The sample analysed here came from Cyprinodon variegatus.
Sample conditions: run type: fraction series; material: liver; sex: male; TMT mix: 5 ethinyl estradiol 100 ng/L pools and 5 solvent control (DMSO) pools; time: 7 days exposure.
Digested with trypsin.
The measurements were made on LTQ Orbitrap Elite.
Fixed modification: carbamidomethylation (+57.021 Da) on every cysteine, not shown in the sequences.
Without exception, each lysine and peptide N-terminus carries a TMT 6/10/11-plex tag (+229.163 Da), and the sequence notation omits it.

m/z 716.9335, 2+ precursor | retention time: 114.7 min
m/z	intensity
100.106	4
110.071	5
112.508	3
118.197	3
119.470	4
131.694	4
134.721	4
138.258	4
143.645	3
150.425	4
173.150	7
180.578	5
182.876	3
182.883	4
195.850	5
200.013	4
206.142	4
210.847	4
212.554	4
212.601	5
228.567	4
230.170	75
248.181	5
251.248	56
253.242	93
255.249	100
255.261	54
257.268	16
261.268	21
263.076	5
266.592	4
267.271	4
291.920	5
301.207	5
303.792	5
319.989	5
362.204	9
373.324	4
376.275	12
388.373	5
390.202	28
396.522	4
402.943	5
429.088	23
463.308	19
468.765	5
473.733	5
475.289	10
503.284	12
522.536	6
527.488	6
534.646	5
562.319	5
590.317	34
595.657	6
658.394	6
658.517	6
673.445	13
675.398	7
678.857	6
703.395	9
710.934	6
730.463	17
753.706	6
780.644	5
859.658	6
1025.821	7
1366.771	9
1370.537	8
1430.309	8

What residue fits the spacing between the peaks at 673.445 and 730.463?
The match is glycine (G): gap 57.018, residue mass 57.021.

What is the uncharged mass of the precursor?
M = (m/z − 1.00728) × 2 = 1431.852 Da.

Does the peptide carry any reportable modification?
Nope.

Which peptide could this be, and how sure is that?
CISIGPISK (confident)

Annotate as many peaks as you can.
230.170 intact tag | 362.204 a1 | 376.275 y1 | 390.202 b1 | 463.308 y2 | 475.289 a2 | 503.284 b2 | 562.319 a3 | 590.317 b3 | 673.445 y4 | 703.395 b4 | 730.463 y5

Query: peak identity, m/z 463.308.
At m/z 463.308: y2, corresponding to the last 2 residues (SK), charge 1+.

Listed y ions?
y1, y2, y4 and y5.

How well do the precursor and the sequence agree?
Theoretical m/z 716.9335; mass error 0.0 ppm.

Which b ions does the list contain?
b1, b2, b3 and b4.